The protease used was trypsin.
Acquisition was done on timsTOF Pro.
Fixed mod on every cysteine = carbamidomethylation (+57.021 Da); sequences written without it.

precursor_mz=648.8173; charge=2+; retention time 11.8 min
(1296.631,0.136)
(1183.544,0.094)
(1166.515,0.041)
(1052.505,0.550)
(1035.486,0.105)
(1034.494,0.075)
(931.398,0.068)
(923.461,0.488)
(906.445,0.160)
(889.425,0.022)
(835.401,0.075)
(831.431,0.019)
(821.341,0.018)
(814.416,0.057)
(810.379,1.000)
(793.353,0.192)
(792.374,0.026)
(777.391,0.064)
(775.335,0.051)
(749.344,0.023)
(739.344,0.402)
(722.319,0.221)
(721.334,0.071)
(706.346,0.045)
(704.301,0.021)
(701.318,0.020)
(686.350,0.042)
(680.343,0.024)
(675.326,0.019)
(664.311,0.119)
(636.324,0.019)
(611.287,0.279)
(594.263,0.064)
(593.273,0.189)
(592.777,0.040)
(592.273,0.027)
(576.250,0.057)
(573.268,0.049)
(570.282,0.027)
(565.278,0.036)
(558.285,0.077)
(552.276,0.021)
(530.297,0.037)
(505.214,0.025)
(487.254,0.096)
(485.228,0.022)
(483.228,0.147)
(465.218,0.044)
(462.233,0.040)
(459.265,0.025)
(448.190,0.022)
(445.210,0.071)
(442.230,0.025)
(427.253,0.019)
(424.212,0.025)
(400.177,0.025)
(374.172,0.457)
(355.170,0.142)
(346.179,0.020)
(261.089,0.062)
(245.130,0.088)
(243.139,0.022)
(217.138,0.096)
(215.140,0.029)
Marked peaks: {"y7": 810.379, "y9": 1052.505, "y8": 923.461, "b3": 374.172, "y6": 739.344, "y5": 611.287, "y6-NH3": 722.319, "y7-NH3": 793.353, "y8-NH3": 906.445, "y4": 483.228, "y3": 355.170, "prec": 1296.631, "y9-NH3": 1035.486, "a2": 217.138, "b4": 487.254, "y10": 1183.544, "b2": 245.130, "y9-H2O": 1034.494, "int(MEIA)": 445.210, "y5-NH3": 594.263, "int(ME)": 261.089, "y4-H2O": 465.218, "b6": 686.350, "y10-NH3": 1166.515, "y8(2+)": 462.233, "y10(2+) iso1": 592.777, "y10(2+)": 592.273, "int(EIAQ)": 442.230, "a3": 346.179}
Match: LMEIAQQQHAQ - 0.99
Molecular formula: C54H89N17O18S
Calculated monoisotopic mass: 1295.6292 Da
Share of listed intensity explained: 78%
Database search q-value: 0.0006
Specificity: one end was not made by the enzyme
Order not shown by the fragments: H9-Q11